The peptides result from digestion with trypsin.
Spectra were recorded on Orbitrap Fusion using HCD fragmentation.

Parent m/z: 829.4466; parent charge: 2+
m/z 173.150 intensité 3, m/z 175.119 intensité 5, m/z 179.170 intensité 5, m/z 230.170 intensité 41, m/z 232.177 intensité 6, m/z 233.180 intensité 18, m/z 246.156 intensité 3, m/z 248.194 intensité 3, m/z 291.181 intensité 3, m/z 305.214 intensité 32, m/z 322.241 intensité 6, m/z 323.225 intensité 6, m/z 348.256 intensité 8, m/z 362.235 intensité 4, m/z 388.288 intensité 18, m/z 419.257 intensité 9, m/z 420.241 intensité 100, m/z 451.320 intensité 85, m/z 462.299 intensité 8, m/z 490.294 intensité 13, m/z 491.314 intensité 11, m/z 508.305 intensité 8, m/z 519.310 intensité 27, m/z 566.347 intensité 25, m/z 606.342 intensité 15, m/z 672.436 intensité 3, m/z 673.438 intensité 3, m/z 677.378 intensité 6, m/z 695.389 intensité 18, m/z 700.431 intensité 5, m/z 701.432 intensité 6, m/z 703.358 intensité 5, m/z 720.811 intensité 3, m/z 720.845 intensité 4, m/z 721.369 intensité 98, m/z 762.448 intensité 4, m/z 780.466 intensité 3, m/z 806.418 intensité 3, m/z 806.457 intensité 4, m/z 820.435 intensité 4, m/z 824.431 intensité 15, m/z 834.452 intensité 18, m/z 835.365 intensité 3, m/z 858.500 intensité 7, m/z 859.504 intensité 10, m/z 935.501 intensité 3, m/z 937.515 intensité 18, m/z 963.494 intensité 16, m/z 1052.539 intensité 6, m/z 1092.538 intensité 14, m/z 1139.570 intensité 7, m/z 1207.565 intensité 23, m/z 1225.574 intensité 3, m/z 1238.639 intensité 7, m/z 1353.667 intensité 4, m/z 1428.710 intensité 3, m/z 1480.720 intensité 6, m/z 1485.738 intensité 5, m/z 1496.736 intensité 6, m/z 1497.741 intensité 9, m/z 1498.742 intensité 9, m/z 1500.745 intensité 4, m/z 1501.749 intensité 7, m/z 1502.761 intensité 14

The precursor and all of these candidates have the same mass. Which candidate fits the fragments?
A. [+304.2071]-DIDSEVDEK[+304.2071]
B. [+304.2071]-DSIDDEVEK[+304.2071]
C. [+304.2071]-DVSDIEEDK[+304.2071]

C. b and y ions matched in the spectrum: 6 for A, 4 for B and 16 for C.

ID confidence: fairly confident
What each peak is: 305.214 = whole tag, 420.241 = b1, 451.320 = y1, 491.314 = a2, 519.310 = b2, 566.347 = y2, 606.342 = b3, 677.378 = y3-H2O, 695.389 = y3, 703.358 = b4-H2O, 721.369 = b4, 806.418 = y4-H2O, 806.457 = a5, 820.435 = precursor-H2O++, 824.431 = y4, 834.452 = b5, 935.501 = a6, 937.515 = y5, 963.494 = b6, 1052.539 = y6, 1092.538 = b7, 1139.570 = y7, 1207.565 = b8, 1238.639 = y8